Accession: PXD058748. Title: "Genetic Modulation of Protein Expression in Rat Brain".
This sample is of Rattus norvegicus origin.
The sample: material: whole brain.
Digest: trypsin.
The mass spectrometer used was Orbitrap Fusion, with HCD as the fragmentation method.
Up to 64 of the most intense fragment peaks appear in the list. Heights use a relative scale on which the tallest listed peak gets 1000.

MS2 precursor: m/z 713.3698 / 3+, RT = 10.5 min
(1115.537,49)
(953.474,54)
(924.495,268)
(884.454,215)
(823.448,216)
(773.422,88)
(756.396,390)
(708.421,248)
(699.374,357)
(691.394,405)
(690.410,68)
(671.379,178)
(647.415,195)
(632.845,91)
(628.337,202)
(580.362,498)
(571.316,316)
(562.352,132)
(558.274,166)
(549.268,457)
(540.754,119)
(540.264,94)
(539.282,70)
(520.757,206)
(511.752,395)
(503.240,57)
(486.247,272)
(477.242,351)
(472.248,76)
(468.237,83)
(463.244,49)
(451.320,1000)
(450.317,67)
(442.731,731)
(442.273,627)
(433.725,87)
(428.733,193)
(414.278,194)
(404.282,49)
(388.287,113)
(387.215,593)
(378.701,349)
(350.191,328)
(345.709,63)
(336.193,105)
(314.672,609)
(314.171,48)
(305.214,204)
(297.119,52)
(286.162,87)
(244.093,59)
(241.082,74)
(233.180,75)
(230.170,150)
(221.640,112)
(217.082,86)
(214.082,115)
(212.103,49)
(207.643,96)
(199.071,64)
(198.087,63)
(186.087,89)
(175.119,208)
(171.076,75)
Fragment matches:
y1 +K(+304.21)	451.320
y2 +E	580.362
y3 +Q	708.421
y4 +D	823.448
y5 +T	924.495
b1 +(+304.21)-H	442.273
b1++	221.640
b2 +E	571.316
b2++	286.162
b3 +G	628.337
b3++	314.672
b4 +A	699.374
b4++	350.191
b5 +G	756.396
b5++	378.701
b6 +Q	884.454
b6++	442.731
b7++ +S	486.247
b9 +SG	1115.537
b9++	558.274
y2-H2O	562.352
y3-H2O	690.410
y3-NH3	691.394
y3-H2O++	345.709
b6-H2O++	433.725
b7-H2O	953.474
b7-H2O++	477.242
b8-H2O++	520.757
b9-H2O++	549.268
a1	414.278
a4	671.379
internal-GQ	186.087
internal-TD-H2O	199.071
internal-TD	217.082
internal-DQ	244.093
whole tag	305.214
Leading candidate: (+304.21)-HEGAGQSSGVTDQEK(+304.21) (very high)
Precursor error: -1.0 ppm
Cleavages seen: 13 of 14
Taxon: Rattus norvegicus
Neutral mass: 2137.088 Da
Order taken from the database: S8-G9